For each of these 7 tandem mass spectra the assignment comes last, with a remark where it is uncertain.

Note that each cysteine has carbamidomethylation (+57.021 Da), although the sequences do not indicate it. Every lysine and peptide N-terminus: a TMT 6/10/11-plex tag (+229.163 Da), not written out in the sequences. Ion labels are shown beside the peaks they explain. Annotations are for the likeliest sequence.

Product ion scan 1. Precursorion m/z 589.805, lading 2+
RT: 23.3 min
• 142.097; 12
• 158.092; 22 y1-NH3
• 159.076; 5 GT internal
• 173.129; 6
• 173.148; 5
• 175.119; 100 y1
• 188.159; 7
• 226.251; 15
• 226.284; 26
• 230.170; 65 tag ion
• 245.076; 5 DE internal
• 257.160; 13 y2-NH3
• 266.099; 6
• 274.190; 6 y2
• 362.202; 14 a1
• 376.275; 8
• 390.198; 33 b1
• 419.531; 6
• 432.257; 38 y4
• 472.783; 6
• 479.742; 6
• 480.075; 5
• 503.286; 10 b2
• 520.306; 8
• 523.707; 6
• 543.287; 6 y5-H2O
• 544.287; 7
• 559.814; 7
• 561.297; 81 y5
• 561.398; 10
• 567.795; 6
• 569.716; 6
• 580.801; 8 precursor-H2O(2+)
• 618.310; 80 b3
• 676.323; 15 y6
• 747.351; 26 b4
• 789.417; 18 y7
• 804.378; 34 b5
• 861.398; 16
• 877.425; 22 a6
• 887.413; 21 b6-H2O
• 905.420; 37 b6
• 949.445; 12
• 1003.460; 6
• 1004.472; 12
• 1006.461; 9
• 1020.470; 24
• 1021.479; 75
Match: CLDEGTVR
Certainty: 99%
Competing matches: none found
Observed mass: 1177.595 Da; Peptide ends: one end was not made by the enzyme

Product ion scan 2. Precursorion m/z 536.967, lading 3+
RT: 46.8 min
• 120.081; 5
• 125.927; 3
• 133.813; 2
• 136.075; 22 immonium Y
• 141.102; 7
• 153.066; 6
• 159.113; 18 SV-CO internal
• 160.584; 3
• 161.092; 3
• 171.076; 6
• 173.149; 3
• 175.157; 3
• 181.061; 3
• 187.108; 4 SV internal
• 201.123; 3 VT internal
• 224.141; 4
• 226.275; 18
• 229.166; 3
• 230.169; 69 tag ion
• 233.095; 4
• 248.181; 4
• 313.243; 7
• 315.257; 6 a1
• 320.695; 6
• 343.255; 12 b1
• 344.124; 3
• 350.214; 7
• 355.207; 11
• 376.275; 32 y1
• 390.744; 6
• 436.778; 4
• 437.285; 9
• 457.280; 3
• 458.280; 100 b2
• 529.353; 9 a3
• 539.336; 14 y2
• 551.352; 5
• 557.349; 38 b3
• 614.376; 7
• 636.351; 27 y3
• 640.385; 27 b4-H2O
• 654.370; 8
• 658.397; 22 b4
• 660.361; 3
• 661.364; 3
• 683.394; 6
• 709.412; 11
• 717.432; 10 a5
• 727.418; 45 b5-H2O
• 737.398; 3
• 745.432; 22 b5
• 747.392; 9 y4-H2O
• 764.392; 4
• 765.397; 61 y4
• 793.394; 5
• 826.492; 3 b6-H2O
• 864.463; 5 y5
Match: LDVTSVED[Dehydrated]YK
Certainty: 65%
Competing matches: LDVTSVE[Dehydrated]DYK (prob. 25%)
The doubt is over which residue is modified.
Observed mass: 1607.879 Da

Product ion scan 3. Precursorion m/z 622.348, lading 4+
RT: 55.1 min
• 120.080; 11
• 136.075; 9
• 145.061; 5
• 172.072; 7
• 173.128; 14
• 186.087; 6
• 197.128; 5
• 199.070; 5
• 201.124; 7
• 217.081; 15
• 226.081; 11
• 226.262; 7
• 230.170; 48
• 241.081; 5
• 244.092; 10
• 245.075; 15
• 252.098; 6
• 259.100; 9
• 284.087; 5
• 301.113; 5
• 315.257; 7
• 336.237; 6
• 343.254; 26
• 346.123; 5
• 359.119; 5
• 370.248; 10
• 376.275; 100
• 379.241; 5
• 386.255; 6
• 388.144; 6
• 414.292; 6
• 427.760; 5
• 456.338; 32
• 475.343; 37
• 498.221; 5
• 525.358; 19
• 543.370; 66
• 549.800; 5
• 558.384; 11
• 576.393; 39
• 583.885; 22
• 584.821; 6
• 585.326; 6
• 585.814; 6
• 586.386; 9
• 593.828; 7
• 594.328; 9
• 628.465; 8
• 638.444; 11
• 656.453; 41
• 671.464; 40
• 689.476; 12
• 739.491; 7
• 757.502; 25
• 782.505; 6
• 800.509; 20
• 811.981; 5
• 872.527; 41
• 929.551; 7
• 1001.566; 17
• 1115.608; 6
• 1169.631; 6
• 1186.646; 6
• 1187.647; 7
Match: no reliable match
Observed mass: 2485.363 Da

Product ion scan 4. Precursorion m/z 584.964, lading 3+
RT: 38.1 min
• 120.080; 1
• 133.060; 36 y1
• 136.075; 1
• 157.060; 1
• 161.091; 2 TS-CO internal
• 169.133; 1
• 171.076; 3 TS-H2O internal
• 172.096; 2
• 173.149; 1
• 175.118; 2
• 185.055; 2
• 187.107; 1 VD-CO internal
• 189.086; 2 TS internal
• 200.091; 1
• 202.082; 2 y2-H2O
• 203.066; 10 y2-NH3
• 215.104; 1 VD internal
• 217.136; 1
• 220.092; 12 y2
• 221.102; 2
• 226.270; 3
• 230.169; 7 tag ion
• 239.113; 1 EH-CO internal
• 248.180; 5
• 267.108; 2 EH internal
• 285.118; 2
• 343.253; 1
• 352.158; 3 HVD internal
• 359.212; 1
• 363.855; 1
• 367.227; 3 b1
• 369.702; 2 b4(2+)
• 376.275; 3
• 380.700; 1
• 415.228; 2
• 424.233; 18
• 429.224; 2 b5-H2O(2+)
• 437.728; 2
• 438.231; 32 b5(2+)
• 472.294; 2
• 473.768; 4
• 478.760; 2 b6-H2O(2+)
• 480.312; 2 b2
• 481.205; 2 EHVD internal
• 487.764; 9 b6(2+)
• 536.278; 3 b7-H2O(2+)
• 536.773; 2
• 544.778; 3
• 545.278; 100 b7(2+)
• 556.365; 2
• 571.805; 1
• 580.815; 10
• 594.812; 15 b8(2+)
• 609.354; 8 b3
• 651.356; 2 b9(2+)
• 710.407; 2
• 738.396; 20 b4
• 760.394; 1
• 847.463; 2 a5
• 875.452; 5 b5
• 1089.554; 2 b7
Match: HLEEHVDVLMTSN
Certainty: 99%
Competing matches: none found
Observed mass: 1751.870 Da; Peptide ends: one end was not made by the enzyme

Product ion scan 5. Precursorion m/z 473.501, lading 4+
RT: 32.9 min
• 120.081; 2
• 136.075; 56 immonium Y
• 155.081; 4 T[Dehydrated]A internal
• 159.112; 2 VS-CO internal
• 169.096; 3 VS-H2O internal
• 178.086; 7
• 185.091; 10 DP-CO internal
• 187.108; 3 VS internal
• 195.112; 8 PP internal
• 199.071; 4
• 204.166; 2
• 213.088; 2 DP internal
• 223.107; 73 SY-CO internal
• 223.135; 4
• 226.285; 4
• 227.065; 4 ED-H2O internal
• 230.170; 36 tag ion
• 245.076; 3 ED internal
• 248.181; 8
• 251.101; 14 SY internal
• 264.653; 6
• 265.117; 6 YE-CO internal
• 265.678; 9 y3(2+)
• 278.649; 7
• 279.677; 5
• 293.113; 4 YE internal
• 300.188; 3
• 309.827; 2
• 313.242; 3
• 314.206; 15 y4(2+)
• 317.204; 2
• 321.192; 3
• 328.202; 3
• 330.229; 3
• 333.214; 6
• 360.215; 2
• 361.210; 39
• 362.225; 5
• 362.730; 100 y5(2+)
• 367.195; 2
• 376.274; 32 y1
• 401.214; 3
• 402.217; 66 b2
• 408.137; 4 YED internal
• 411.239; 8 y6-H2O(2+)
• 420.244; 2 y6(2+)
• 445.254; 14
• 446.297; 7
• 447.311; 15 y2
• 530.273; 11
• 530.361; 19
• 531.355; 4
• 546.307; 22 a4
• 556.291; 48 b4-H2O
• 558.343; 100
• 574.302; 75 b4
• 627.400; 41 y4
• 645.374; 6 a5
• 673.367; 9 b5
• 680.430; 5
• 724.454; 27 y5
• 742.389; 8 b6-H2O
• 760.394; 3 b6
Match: GDATVSYEDPPT[Dehydrated]AK
Certainty: 90%
Competing matches: none found
Observed mass: 1889.975 Da

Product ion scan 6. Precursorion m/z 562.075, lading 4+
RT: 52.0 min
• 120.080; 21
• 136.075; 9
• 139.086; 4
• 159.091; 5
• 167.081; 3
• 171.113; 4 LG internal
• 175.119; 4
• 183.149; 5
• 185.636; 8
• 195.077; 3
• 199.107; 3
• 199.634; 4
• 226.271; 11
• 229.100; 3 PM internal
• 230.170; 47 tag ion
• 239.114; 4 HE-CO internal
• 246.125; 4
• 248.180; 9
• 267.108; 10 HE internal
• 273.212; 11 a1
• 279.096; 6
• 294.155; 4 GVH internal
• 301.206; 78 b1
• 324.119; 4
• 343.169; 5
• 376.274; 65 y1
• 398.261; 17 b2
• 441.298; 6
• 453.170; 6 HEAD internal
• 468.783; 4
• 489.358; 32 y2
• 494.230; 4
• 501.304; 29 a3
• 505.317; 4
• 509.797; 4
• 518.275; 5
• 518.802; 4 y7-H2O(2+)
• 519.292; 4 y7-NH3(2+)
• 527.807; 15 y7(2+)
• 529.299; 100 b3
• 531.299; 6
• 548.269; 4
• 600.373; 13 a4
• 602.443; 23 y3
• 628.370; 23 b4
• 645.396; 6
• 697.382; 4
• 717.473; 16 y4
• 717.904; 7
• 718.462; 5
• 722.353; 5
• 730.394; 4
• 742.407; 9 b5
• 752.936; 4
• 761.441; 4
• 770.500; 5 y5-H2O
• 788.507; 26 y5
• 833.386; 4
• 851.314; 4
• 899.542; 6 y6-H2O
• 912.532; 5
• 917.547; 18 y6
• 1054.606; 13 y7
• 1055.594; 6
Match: APMVNPT[Dehydrated]LGVHEADLLK
Certainty: 80%
Competing matches: none found
Observed mass: 2244.271 Da

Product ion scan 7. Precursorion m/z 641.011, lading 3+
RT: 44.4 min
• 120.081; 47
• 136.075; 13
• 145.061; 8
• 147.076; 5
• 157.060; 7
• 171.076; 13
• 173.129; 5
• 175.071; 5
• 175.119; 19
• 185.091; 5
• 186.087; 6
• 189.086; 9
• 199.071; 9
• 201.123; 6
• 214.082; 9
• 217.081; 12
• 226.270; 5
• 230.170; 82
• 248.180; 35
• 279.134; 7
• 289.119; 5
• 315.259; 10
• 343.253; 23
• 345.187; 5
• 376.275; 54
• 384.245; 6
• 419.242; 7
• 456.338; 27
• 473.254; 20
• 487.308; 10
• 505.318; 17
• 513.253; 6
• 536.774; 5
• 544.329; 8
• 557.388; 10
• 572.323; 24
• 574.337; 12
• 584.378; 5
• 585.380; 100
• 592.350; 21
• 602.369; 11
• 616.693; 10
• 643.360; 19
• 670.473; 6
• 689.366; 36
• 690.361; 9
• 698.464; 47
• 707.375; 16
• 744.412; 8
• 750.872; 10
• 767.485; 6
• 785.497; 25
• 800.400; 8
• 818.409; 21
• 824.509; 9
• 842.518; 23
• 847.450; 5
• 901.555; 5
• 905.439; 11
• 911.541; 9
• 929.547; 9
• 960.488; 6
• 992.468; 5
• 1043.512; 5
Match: no peptide assigned
Observed mass: 1920.011 Da

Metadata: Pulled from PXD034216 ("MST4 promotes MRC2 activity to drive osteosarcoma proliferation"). Species sampled: Homo sapiens. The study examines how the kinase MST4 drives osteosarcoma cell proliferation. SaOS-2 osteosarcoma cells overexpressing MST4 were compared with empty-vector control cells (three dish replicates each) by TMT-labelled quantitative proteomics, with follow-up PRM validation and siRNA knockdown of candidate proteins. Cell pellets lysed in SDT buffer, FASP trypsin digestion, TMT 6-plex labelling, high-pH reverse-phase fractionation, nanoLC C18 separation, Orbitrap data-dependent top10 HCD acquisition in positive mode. Protease: trypsin. Fragmentation by HCD; spectra measured on Orbitrap Fusion.